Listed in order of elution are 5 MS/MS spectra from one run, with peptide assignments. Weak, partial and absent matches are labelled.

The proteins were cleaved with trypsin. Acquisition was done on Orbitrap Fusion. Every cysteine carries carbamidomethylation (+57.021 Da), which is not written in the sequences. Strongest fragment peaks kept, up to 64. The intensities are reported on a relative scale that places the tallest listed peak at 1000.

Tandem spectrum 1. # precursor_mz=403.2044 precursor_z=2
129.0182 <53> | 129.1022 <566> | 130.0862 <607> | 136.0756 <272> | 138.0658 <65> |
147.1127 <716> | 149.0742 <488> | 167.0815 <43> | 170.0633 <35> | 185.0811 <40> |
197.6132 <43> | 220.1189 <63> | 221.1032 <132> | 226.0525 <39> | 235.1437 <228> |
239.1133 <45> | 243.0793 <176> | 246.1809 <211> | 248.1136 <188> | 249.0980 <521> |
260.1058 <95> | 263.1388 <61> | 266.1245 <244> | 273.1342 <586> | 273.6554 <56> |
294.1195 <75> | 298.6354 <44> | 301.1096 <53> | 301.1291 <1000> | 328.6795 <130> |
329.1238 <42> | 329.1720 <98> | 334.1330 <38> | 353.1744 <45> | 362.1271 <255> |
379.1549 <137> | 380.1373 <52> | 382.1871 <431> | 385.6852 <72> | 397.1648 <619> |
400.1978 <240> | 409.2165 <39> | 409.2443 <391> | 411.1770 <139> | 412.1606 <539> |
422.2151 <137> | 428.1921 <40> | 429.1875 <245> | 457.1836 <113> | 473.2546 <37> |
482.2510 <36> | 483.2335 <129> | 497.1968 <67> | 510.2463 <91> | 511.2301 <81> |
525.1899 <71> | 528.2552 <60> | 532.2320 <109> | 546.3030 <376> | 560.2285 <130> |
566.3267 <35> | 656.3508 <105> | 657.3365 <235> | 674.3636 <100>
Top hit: unknown

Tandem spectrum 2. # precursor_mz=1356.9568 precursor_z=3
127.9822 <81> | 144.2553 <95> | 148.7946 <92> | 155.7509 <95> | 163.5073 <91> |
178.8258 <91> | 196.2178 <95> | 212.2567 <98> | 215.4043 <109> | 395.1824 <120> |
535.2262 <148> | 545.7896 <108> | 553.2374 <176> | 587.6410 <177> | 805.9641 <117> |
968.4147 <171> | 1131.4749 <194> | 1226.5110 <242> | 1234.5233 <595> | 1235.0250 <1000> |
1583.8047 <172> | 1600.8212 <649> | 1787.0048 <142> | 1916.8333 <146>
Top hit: no peptide assigned

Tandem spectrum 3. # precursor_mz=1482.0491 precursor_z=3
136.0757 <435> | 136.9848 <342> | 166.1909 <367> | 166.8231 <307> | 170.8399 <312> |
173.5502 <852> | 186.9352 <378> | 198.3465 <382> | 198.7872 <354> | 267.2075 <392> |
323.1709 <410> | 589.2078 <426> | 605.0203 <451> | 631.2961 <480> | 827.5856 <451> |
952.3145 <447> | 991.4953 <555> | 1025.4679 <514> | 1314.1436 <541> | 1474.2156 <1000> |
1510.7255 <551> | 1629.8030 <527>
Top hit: none found

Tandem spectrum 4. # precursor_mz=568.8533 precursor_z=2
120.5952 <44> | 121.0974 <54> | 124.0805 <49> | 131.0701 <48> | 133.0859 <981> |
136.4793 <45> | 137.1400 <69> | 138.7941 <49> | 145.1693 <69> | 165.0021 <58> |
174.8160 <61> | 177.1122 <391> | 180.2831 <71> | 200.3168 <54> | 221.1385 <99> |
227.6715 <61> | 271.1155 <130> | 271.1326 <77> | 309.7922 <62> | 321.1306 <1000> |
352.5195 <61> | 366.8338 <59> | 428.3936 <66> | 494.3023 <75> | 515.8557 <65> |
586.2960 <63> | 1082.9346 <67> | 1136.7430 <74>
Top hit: not identified

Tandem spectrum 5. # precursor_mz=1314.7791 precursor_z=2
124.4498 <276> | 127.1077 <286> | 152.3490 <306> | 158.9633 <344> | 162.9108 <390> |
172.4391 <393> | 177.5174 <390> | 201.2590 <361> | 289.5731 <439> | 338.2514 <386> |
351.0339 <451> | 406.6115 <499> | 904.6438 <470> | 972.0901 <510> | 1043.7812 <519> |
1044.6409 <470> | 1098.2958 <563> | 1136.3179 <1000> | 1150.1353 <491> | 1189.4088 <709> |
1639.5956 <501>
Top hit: no peptide assigned